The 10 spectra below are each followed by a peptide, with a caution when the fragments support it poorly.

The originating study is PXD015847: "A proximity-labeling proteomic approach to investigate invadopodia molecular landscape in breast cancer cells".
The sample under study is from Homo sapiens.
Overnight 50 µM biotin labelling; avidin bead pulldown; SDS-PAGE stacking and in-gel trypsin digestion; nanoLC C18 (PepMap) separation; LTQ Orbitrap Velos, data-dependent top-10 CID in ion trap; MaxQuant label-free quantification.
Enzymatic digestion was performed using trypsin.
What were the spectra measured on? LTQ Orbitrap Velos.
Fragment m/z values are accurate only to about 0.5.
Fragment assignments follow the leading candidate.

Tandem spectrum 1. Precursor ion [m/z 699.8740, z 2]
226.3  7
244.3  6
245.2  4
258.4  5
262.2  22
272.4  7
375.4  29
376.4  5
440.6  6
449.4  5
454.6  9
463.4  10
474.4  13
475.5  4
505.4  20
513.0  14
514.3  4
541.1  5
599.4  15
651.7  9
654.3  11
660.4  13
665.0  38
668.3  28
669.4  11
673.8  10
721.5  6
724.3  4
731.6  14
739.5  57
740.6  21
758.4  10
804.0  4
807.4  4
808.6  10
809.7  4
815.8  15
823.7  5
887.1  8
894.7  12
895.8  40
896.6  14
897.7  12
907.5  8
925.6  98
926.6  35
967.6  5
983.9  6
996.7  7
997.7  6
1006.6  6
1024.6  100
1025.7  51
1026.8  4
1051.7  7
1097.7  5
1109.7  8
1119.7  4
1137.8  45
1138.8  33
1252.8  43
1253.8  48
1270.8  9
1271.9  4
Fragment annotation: none made
Top candidate: unidentified

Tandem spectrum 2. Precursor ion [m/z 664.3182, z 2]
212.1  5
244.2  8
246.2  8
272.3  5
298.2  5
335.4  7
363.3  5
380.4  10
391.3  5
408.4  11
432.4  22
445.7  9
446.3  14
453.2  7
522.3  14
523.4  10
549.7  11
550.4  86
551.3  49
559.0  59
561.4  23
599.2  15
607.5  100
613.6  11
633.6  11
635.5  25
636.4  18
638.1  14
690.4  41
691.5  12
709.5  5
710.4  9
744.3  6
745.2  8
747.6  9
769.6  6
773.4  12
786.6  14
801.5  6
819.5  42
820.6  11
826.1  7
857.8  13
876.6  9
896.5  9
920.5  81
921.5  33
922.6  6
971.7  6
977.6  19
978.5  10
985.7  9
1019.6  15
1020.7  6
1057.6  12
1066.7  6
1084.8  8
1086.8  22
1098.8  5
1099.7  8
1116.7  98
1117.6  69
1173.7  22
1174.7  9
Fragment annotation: y2+ +AR 246.2, y3+ +W 432.4, y4+ +E 561.4, y5+ +E 690.4, y6+ +E 819.5, y7+ +T 920.5, y8+ +V 1019.6, y9+ +P 1116.7, y9++ 559.0, y10++ +P 607.5, b2+ +[+57.0215]-GP 212.1, b4+ +PV 408.4, b8+ 896.5, y6-H2O+ 801.5, y9-H2O+ 1098.8, y9-NH3+ 1099.7, b4-NH3+ 391.3, a4+ 380.4, y5+ isotope 691.5, y6+ isotope 820.6, y7+ isotope 921.5, y8+ isotope 1020.7, y9+ isotope 1117.6
Top candidate: [+57.0215]-GPPVTEEEWAR
Conf.: tentative, 50%

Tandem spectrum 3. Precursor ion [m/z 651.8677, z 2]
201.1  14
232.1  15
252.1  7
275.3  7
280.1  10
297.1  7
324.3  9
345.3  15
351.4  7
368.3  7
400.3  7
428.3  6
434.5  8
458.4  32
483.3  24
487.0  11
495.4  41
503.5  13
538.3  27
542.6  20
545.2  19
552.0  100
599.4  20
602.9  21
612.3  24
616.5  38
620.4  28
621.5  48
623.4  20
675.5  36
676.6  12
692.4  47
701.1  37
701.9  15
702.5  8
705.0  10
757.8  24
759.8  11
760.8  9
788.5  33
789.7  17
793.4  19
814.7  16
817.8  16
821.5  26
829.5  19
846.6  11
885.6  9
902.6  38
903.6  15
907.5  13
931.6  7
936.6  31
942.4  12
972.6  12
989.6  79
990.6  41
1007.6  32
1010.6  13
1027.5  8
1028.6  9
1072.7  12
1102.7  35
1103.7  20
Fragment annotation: y2+ +KK 275.3, y4+ +EV 503.5, y5+ +D[+57.0215] 675.5, y6+ +L 788.5, y7+ +N 902.6, y8+ +S 989.6, y8++ 495.4, y9+ +L 1102.7, y9++ 552.0, b2+ +SL 201.1, b9+ 1028.6, y7-NH3+ 885.6, b3-NH3+ 297.1, b9-H2O+ 1010.6, y5+ isotope 676.6, y6+ isotope 789.7, y7+ isotope 903.6, y8+ isotope 990.6, y9+ isotope 1103.7
Top candidate: SLLSNLD[+57.0215]EVKK
Conf.: fair, 70%
Runners-up: SLLSNLDE[+57.0215]VKK - speculative, 5%

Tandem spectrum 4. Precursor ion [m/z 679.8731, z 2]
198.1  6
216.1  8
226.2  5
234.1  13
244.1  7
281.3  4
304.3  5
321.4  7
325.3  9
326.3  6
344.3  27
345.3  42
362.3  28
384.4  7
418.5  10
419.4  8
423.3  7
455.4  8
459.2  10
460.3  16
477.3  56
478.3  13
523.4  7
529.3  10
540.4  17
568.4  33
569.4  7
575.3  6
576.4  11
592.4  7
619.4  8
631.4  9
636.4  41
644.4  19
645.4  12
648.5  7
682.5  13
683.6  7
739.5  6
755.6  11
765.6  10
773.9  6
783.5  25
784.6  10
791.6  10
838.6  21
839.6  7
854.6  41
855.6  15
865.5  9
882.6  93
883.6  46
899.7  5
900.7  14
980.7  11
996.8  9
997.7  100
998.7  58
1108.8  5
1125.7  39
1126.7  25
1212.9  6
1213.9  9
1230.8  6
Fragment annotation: y2+ +SK 234.1, y3+ +Q 362.3, y4+ +N[+0.9840] 477.3, y5+ +V 576.4, y7+ +NT 791.6, b3+ +RVQ 384.4, b4+ +A 455.4, b5+ +L 568.4, b6+ +N 682.5, b7+ +T 783.5, b8+ +V 882.6, b9+ +N[+0.9840] 997.7, b10+ +Q 1125.7, y2-H2O+ 216.1, y3-H2O+ 344.3, y4-H2O+ 459.2, y4-NH3+ 460.3, b7-H2O+ 765.6, b8-NH3+ 865.5, b9-NH3+ 980.7, b10-NH3+ 1108.8, a5+ 540.4, y4+ isotope 478.3, b5+ isotope 569.4, b6+ isotope 683.6, b7+ isotope 784.6, b8+ isotope 883.6, b9+ isotope 998.7, b10+ isotope 1126.7
Top candidate: RVQALNTVN[+0.9840]QSK
Conf.: firm, 99%
Molecular formula: C56H99N19O20
Calculated monoisotopic mass: 1357.7314 Da
Cleavages seen: 8 of 11
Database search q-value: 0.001
Species: Homo sapiens
Residues whose order the peaks leave open: R1-Q3, S11-K12

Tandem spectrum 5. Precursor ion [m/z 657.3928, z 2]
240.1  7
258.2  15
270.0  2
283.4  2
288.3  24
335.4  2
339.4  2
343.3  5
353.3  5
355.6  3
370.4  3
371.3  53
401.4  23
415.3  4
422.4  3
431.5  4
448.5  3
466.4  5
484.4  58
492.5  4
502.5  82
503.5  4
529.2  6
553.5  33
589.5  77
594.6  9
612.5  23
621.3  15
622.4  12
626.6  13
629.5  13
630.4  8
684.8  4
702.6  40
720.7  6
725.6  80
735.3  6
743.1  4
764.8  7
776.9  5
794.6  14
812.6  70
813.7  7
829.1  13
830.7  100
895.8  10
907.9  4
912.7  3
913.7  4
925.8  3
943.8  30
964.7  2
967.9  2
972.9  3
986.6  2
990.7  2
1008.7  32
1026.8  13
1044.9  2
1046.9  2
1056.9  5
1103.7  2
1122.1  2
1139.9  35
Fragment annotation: y2+ +LR 288.3, y3+ +L 401.4, y4+ +T 502.5, y5+ +S 589.5, y6+ +L 702.6, y7+ +Q 830.7, y8+ +I 943.8, y9+ +L 1056.9, y9++ 529.2, b2+ +[+27.9949]-TQ 258.2, b3+ +L 371.3, b4+ +I 484.4, b5+ +Q 612.5, b6+ +L 725.6, b7+ +S 812.6, b8+ +T 913.7, b9+ +L 1026.8, b10+ +L 1139.9, y8-H2O+ 925.8, b3-H2O+ 353.3, b4-H2O+ 466.4, b7-H2O+ 794.6, b9-H2O+ 1008.7, a3+ 343.3, y4+ isotope 503.5
Top candidate: [+27.9949]-TQLIQLSTLLR
Conf.: good, 90%
Molecular formula: C58H104N16O18
Calculated monoisotopic mass: 1312.7715 Da
Cleavages seen: 9 of 10
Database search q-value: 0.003
Species: Homo sapiens
Residues whose order the peaks leave open: T1-Q2

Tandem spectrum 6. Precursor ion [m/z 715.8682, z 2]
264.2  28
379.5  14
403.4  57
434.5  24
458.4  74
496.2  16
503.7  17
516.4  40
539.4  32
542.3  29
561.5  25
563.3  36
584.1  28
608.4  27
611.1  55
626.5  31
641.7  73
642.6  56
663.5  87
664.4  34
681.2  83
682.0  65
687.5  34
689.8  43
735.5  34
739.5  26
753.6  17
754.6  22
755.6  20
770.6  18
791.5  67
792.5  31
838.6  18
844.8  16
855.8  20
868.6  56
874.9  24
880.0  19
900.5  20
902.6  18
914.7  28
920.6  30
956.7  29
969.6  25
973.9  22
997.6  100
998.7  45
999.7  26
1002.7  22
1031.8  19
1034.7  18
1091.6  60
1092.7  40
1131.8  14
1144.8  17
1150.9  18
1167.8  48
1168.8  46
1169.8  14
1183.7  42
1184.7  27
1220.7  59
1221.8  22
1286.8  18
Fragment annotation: y4+ 563.3, y6++ +LE 403.4, b4+ 539.4, b5+ +S 626.5, b6+ +L 739.5, b7+ +E 868.6, b8+ +E 997.6, b9+ +W 1183.7, b5-H2O+ 608.4, a8+ 969.6, b8+ isotope 998.7, b9+ isotope 1184.7
Top candidate: RE[+57.0215]PVSLEEWTK
Conf.: tentative, 55%

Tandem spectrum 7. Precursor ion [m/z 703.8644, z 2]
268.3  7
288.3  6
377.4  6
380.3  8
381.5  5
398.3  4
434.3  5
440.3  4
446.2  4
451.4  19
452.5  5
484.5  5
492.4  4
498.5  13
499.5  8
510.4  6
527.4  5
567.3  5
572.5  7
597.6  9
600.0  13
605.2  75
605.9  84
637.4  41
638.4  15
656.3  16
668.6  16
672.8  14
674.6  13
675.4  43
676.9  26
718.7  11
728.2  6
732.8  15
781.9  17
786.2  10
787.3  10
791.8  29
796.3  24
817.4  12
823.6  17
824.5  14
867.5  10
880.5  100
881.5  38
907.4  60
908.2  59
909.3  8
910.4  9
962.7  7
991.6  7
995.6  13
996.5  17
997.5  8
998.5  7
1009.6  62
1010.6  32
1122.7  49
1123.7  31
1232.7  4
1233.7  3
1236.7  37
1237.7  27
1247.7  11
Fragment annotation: y2+ +IR 288.3, y3+ +Y 451.4, y4+ +W 637.4, y5+ +W 823.6, y6+ +G 880.5, y7+ +E 1009.6, y8+ +L 1122.7, y9+ +N 1236.7, b3+ +[+42.0106]-KNL 398.3, b4+ +E 527.4, b9+ 1232.7, y3-NH3+ 434.3, y7-H2O+ 991.6, b2-NH3+ 268.3, b3-H2O+ 380.3, b4-NH3+ 510.4, b5-NH3+ 567.3, y3+ isotope 452.5, y4+ isotope 638.4, y6+ isotope 881.5, y7+ isotope 1010.6, y8+ isotope 1123.7, b9+ isotope 1233.7, y9+ isotope 1237.7
Top candidate: [+42.0106]-KNLEGWWYIR
Conf.: good, 90%
Molecular formula: C68H95N17O16
Calculated monoisotopic mass: 1405.7143 Da
Cleavages seen: 9 of 9
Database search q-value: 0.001
Species: Homo sapiens
Residues whose order the peaks leave open: none

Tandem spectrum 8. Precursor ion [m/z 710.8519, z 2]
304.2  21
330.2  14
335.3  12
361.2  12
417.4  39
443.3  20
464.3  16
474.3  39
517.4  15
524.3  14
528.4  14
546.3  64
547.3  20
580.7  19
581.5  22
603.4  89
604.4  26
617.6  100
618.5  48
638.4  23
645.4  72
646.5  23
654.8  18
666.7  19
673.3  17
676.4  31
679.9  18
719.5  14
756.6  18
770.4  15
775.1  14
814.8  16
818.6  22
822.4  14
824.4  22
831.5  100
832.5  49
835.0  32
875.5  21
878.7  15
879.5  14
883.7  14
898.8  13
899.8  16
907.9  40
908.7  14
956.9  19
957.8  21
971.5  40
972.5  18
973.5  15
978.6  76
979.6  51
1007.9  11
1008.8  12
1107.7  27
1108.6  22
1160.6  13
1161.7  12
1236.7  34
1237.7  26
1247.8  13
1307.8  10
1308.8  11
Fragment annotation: y2+ +ER 304.2, y3+ +L 417.4, y4+ +E 546.3, y5+ +V 645.4, y6+ +E[+57.0215] 831.5, y7+ +F 978.6, y8+ +E 1107.7, y9+ +E 1236.7, y10+ +A 1307.8, b4+ 443.3, b7+ +FE[+57.0215]V 875.5, y4-H2O+ 528.4, y4+ isotope 547.3, y5+ isotope 646.5, y6+ isotope 832.5, y7+ isotope 979.6, y8+ isotope 1108.6, y9+ isotope 1237.7
Top candidate: IAEEFE[+57.0215]VELER
Conf.: fair, 65%
Runners-up: IAEEFEVELE[+57.0215]R - speculative, 5%

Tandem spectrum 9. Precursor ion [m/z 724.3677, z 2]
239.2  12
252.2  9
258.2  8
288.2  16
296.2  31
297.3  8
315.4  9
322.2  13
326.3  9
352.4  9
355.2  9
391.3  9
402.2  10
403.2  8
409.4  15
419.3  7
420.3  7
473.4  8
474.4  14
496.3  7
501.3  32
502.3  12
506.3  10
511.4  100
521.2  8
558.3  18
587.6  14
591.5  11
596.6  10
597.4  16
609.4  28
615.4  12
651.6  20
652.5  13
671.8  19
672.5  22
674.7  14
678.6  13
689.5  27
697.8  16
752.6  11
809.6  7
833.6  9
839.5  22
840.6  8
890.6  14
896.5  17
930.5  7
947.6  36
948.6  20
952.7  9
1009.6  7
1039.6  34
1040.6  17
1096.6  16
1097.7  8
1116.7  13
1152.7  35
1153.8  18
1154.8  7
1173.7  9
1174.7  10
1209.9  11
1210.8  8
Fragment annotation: y4+ 501.3, y5+ +N 615.4, y6+ +H 752.6, y7+ +S 839.5, y7++ 420.3, y8+ +L 952.7, y9+ +S 1039.6, y10+ +L 1152.7, b2+ +[+57.0215]-TH 296.2, b3+ +L 409.4, b4+ +S 496.3, b5+ +L 609.4, b7+ +SH 833.6, b8+ +N 947.6, b10+ +PE 1173.7, b10++ 587.6, y5-H2O+ 597.4, y9-H2O++ 511.4, b3-H2O+ 391.3, b5-H2O+ 591.5, b8-NH3+ 930.5, y4+ isotope 502.3, y7+ isotope 840.6, b8+ isotope 948.6, y9+ isotope 1040.6, y10+ isotope 1153.8
Top candidate: [+57.0215]-THLSLSHNPEQK
Conf.: speculative, 35%
Runners-up: TH[+57.0215]LSLSHNPEQK - speculative, 35%

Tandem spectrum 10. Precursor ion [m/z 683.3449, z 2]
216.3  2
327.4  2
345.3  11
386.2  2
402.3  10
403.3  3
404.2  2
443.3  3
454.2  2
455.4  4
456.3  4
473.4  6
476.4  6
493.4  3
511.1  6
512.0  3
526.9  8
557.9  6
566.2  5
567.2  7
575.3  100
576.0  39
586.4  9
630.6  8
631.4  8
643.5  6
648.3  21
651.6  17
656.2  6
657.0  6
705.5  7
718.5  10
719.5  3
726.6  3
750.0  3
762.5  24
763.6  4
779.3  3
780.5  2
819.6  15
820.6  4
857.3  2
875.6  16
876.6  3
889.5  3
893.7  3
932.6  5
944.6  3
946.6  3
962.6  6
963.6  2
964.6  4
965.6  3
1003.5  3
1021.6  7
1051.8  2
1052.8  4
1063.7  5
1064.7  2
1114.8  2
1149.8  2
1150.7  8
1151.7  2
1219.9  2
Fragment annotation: y3+ +PTK 345.3, y7+ 762.5, y8+ +L 875.6, y9+ +S 962.6, y10+ +T 1063.7, y11+ +S 1150.7, y11++ 576.0, b2+ +[+57.0215]-AS 216.3, b4+ +ST 404.2, b7+ +SLT 705.5, b9+ +ST 893.7, b10+ +Q 1021.6, y3-H2O+ 327.4, y4-H2O+ 455.4, y6-H2O+ 643.5, y9-H2O+ 944.6, b4-H2O+ 386.2, b6-H2O+ 586.4, b10-H2O+ 1003.5, y7+ isotope 763.6, y8+ isotope 876.6, y9+ isotope 963.6, y10+ isotope 1064.7, y11+ isotope 1151.7
Top candidate: [+57.0215]-ASSTSLTSTQPTK
Conf.: fair, 65%